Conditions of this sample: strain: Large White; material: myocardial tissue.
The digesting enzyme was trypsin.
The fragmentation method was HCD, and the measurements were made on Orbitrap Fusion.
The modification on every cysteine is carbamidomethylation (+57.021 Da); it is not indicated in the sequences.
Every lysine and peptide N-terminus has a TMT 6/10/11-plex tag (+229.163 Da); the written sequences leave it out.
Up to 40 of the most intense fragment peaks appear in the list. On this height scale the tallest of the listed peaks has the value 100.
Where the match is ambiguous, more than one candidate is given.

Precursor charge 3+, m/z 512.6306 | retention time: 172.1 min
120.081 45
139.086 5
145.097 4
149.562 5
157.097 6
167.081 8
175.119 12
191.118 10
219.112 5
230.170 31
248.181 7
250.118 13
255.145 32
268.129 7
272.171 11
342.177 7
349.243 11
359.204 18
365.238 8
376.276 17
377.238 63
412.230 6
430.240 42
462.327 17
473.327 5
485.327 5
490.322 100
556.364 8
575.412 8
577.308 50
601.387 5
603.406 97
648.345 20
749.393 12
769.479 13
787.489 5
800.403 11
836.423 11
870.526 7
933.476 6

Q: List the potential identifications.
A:
- FILPSTAFASPR, probability 99%

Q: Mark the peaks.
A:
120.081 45 immonium F
139.086 5 unknown
145.097 4 unknown
149.562 5 unknown
157.097 6 unknown
167.081 8 unknown
175.119 12 y1
191.118 10 int(AF-CO)
219.112 5 int(AF)
230.170 31 tag ion
248.181 7 unknown
250.118 13 unknown
255.145 32 y2-NH3
268.129 7 unknown
272.171 11 y2
342.177 7 y3-NH3
349.243 11 a1
359.204 18 y3
365.238 8 unknown
376.276 17 unknown
377.238 63 b1
412.230 6 y4-H2O
430.240 42 y4
462.327 17 a2
473.327 5 unknown
485.327 5 unknown
490.322 100 b2
556.364 8 unknown
575.412 8 a3
577.308 50 y5
601.387 5 unknown
603.406 97 b3
648.345 20 y6
749.393 12 y7
769.479 13 b5-H2O
787.489 5 b5
800.403 11 unknown
836.423 11 y8
870.526 7 b6-H2O
933.476 6 y9

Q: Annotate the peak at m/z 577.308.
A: m/z 577.308 is identified as y5, representing the last 5 residues (FASPR), charge 1+.

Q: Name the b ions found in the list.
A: b1, b2, b3 and b5.

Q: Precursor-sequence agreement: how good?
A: m/z (calc) = 512.6310; error = -0.7 ppm.

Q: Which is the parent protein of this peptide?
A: Platelet glycoprotein 4 (CD36, A0A0B8RW07), residues 293 to 304.